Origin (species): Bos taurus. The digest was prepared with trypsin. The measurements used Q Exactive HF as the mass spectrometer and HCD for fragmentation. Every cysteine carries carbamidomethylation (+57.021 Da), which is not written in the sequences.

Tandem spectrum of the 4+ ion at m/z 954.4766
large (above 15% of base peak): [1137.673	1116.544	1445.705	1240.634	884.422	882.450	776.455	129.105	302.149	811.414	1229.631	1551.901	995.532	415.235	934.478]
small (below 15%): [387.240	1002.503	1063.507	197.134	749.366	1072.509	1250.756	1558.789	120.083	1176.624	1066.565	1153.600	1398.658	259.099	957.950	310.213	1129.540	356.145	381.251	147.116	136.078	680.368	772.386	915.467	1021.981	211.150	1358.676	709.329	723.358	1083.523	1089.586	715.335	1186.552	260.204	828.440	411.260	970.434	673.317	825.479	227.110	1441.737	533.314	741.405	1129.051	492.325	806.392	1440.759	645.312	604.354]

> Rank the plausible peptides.
KMEFNVGKPEEIYSDFQTLISEINSSSHACILK (confidence 0.99)

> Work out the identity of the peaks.
120.083: immonium F; 136.078: immonium Y; 356.145: internal PEE; 533.314: y4; 604.354: y5; 645.312: b11(2+); 715.335: b18(3+); 723.358: y13(2+); 741.405: y6; 749.366: b6; 806.392: b7; 811.414: y7-NH3; 828.440: y7; 884.422: b15(2+); 915.467: y8; 934.478: b8; 957.950: b16(2+); 1002.503: y9; 1021.981: b17(2+); 1063.507: b18-H2O(2+); 1072.509: b18(2+); 1116.544: y10; 1129.051: b19(2+); 1229.631: y11; 1358.676: y12; 1398.658: b24-NH3(2+); 1445.705: y13; 1558.789: y14
Probably co-isolated: EEVPGFIPGLAILQVGNR (2+, m/z 955.03): 772.386: b7; 1137.673: y11; 1250.756: y12; 1551.901: y15